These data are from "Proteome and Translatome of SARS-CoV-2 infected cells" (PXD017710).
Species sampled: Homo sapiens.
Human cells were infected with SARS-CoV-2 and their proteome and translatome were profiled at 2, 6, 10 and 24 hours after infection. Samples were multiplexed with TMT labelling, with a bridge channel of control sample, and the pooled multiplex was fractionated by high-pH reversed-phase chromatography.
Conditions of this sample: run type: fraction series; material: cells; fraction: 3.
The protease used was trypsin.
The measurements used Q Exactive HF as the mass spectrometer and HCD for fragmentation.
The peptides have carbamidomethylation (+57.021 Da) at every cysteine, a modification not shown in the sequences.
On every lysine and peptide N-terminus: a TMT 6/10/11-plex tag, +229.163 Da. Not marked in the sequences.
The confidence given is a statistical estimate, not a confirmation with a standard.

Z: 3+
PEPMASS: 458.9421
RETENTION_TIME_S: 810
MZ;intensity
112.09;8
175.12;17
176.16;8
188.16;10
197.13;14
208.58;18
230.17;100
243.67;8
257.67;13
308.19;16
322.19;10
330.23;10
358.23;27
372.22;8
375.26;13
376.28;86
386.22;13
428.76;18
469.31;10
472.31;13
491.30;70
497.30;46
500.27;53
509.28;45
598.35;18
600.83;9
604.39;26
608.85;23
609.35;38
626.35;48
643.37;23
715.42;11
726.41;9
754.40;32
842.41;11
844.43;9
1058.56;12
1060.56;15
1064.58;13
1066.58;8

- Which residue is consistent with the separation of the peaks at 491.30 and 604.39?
  Between the peaks lies a gap of 113.09, matching leucine or isoleucine (L/I), for which the residue mass is 113.08.

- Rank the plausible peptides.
  - QREQLDK (confident)

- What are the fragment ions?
  imm(R-NH3) 112.09, whole tag 230.17, b2++ 257.67, b3++ 322.19, a1 330.23, b1 358.23, y1 376.28, b4++ 386.22, y2 491.30, b2-NH3 497.30, b6++ 500.27, y3 604.39, b3-NH3 626.35, b3 643.37, y4-NH3 715.42, b4-NH3 754.40

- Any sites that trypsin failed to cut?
  1 left uncut: after R2.

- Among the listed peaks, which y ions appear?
  y1, y2 and y3.